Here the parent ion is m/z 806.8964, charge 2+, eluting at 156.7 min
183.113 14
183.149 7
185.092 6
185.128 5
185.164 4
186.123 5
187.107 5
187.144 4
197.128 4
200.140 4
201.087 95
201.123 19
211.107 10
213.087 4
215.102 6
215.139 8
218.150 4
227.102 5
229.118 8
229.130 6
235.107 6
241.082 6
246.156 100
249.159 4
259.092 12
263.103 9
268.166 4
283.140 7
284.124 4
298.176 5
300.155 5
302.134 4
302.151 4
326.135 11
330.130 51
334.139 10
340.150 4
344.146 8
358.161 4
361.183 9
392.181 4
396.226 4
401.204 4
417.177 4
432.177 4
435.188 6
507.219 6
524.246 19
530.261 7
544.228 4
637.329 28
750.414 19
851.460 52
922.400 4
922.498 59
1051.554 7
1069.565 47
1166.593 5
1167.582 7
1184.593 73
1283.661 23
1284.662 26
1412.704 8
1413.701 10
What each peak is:
y_2 +AR	246.16
y_3 +D	361.18
y_4 +Y	524.25
y_5 +L	637.33
y_6 +L	750.41
y_7 +T	851.46
y_8 +A	922.50
y_9 +F	1069.57
y_10 +D	1184.59
y_11 +V	1283.66
y_12 +E	1412.70
b_2 +AE	201.09
b_3 +E	330.13
b_5 +VD	544.23
y_2-NH3	229.13
y_4-NH3	507.22
y_9-H2O	1051.55
y_10-H2O	1166.59
a_3	302.13
internal VD-CO	187.11
internal TL-CO	187.14
internal TL-H2O	197.13
internal EV-CO	201.12
internal EV-H2O	211.11
internal VD	215.10
internal TL	215.14
internal EV	229.12
internal DF-CO	235.11
internal EE-H2O	241.08
internal EE	259.09
internal DF	263.10
internal EVD-H2O	326.14
internal DFA	334.14
internal EEV-H2O	340.15
internal EVD	344.15
internal EEV	358.16
internal LYD	392.18
internal DFAT	435.19
y_11+i	1284.66
y_12+i	1413.70
Best hit: AEEVDFATLLYDAR
Confidence in the match: firm, 99%
Could also be: none in contention
Mods: none; Chemical formula: C72H109N17O25; Monoisotopic mass: 1611.7781 Da; Precursor error: +0.1 ppm; Backbone bonds with an ion: 11 of 13; From protein: Uncharacterized protein (CT0828, Q8KE62); Taxon: Chlorobaculum tepidum; Residues whose order the peaks leave open: A1-E2, A13-R14

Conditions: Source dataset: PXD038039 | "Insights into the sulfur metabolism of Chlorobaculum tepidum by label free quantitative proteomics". The sample comes from Chlorobaculum tepidum TLS. Digestion enzyme: trypsin. Fragmentation used: HCD.